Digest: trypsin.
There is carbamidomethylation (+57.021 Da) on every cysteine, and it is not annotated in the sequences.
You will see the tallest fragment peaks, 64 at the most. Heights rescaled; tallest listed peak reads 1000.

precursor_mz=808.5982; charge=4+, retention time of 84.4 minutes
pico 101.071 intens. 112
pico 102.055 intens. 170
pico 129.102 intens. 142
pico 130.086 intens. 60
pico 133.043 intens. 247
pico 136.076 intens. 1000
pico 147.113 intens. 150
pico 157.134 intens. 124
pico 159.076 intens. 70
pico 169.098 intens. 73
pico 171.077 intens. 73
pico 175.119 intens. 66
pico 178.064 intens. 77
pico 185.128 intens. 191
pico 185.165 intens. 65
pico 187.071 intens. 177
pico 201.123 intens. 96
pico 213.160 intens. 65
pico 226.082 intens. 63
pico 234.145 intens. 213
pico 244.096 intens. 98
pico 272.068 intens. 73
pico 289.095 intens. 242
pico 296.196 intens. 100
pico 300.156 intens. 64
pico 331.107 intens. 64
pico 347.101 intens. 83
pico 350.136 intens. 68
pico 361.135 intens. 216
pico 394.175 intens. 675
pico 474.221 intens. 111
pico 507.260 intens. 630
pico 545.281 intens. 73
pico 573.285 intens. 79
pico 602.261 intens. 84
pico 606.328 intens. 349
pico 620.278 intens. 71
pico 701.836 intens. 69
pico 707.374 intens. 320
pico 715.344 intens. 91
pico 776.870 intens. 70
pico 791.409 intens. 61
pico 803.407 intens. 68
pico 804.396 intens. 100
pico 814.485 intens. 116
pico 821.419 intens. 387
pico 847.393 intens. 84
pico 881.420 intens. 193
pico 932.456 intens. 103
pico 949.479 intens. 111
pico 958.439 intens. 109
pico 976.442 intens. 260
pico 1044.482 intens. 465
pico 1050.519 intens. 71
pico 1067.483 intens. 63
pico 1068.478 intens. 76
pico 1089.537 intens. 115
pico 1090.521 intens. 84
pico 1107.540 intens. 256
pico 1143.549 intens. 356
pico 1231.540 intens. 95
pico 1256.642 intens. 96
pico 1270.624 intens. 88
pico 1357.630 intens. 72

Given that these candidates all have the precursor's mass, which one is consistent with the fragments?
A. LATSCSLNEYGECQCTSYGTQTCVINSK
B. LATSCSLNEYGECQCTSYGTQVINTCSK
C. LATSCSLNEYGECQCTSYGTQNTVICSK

Answer: C (LATSCSLNEYGECQCTSYGTQNTVICSK).

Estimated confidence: 99%
Fragment matches:
imm(Y) 136.076
y3 394.175
y4 507.260
y7 821.419
y5 606.328
y6 707.374
b9 976.442
y10 1107.540
imm(C(cam)) 133.043
internal CQ 289.095
y2 234.145
b2 185.128
internal GE 187.071
imm(E) 102.055
y1 147.113
y1-18 129.102
a2 157.134
y10-18 1089.537
imm(Q) 101.071
y8 949.479
b9-18 958.439
y8-17 932.456
y7-17 804.396
internal SL 201.123
b7-18 715.344
y11 1270.624
b8 847.393
y10-17 1090.521
b6-18 602.261
internal GEC 347.101
y12 1357.630
b6 620.278
y9 1050.519
internal GT 159.076
internal EYG 350.136
y7-18 803.407
internal VI 213.160
internal VI-28 185.165
y1-17 130.086